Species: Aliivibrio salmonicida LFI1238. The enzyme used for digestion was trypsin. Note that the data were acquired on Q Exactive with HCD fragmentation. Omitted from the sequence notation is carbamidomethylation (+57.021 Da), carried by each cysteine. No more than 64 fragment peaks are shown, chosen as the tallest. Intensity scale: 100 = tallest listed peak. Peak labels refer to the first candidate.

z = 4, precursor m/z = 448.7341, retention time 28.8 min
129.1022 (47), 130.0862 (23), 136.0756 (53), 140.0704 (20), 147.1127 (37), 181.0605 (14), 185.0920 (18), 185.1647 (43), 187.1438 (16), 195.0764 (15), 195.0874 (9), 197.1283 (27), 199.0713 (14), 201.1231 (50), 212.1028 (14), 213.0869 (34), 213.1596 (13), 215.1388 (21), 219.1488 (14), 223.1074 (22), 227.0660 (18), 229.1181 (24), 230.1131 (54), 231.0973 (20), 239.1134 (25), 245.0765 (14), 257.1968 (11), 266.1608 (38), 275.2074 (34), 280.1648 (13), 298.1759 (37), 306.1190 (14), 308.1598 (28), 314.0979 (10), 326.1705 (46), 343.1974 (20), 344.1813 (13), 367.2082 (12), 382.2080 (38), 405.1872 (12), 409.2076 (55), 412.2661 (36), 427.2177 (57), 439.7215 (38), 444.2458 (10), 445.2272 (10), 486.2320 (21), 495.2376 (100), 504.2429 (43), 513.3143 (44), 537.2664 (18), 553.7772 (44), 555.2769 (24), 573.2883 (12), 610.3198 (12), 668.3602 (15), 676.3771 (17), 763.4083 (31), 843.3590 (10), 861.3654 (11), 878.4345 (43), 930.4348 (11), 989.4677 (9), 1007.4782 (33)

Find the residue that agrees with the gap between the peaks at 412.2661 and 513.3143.
The observed gap, 101.0482, agrees with the residue mass of threonine (T), 101.0477.

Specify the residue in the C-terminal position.
Lysine [K].

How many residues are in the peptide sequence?
The peptide has 15 residues.

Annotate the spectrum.
147.11  y1
275.21  y2
412.27  y3
513.31  y4
676.38  y5
763.41  y6
382.21  y6²⁺
878.43  y7
439.72  y7²⁺
1007.48  y8
504.24  y8²⁺
553.78  y9²⁺
610.32  y10²⁺
231.10  b2
344.18  b3
445.23  b4
573.29  b5
129.10  y1-H2O
130.09  y1-NH3
257.20  y2-H2O
989.47  y8-H2O
495.24  y8-H2O²⁺
213.09  b2-H2O
326.17  b3-H2O
427.22  b4-H2O
555.28  b5-H2O
668.36  b6-H2O
185.16  int(LV-CO)
187.14  int(TI-CO)
197.13  int(TI-H2O)
201.12  int(VE-CO)
212.10  int(TQ-H2O)
213.16  int(LV)
215.14  int(TI)
227.07  int(ED-H2O)
229.12  int(VE)
230.11  int(TQ)
239.11  int(TH)
245.08  int(ED)
266.16  int(HK)
343.20  int(ITQ)
367.21  int(THK)
444.25  int(TITQ)
136.08  Imm-Y

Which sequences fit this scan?
ETITQLVEDSYTHKK - 0.99

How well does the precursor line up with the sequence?
Theoretical m/z 448.7335; mass error +1.3 ppm.